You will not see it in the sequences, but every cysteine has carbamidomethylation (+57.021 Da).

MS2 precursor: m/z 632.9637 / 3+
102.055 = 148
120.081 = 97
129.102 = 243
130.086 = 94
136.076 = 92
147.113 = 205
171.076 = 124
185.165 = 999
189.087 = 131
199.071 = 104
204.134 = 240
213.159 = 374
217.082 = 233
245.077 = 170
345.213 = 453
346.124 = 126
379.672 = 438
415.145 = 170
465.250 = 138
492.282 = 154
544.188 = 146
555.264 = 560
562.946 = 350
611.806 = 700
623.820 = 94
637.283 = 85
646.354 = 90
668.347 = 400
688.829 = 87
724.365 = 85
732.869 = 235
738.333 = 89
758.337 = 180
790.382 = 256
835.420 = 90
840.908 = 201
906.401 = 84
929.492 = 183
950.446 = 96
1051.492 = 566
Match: ESTDEILGRSAFEEEGK - 99%
Mods: none
Calculated mass: 1895.8749 Da
Cleavages seen: 9 of 16
Protein match: Rab3 GTPase-activating protein catalytic subunit (RAB3GAP1, Q15042)
Position in protein: 339-355
Taxon: Homo sapiens
Observed mass: 1895.869 Da
Annotated peaks:
102.055 = 148 [a1+]
120.081 = 97 [immonium F]
129.102 = 243 [y1-H2O+]
130.086 = 94 [y1-NH3+]
136.076 = 92 [n/a]
147.113 = 205 [y1+]
171.076 = 124 [n/a]
185.165 = 999 [n/a]
189.087 = 131 [a2+]
199.071 = 104 [b2-H2O+]
204.134 = 240 [y2+]
213.159 = 374 [n/a]
217.082 = 233 [b2+]
245.077 = 170 [int(DE)]
345.213 = 453 [n/a]
346.124 = 126 [int(TDE)]
379.672 = 438 [n/a]
415.145 = 170 [b4-H2O+]
465.250 = 138 [n/a]
492.282 = 154 [n/a]
544.188 = 146 [b5-H2O+]
555.264 = 560 [y10++]
562.946 = 350 [n/a]
611.806 = 700 [y11++]
623.820 = 94 [n/a]
637.283 = 85 [n/a]
646.354 = 90 [n/a]
668.347 = 400 [y12++]
688.829 = 87 [n/a]
724.365 = 85 [n/a]
732.869 = 235 [y13++]
738.333 = 89 [y6+]
758.337 = 180 [n/a]
790.382 = 256 [y14++]
835.420 = 90 [n/a]
840.908 = 201 [y15++]
906.401 = 84 [n/a]
929.492 = 183 [n/a]
950.446 = 96 [n/a]
1051.492 = 566 [n/a]
Probably mixed in: LVTDEDVFPTK, 2+, precursor 632.33. Ions: b2+ 213.16, y3+ 345.21, y4+ 492.28, y7+ 835.42, y8+ 950.45, y9+ 1051.49

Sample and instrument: Taxon: Homo sapiens. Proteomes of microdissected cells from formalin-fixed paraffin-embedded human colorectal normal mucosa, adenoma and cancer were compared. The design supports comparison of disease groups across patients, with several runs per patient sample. The sample: material: colorectal tissue, microdissected cells (FFPE); clinical group: normal mucosa. For digestion, trypsin was used. Fragment ions were generated by HCD.